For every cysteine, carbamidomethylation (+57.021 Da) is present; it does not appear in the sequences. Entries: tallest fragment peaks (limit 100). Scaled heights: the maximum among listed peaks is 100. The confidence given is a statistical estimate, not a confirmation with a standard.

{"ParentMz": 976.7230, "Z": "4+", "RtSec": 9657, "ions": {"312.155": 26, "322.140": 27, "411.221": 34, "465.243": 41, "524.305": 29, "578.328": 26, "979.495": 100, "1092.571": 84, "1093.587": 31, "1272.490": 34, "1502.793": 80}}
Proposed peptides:
1. TGTTETNFDSNLASDQWVIGYTPDVVISQWLGFNK [tentative]
Neutral mass: 3902.863 Da
Fragment matches: 312.155 (internal-PDV), 322.140 (internal-GYT), 411.221 (internal-PDVV), 465.243 (y4), 524.305 (internal-PDVVI), 578.328 (y5), 979.495 (y8), 1092.571 (y9), 1502.793 (y13)

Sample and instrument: Material from Streptococcus mutans serotype C was analysed. The sample: material: cytoplasmic membrane; medium: Terleckyj defined medium; genotype: srtA deletion. Protein cleavage by trypsin. The mass spectrometer used for acquisition was Q Exactive HF.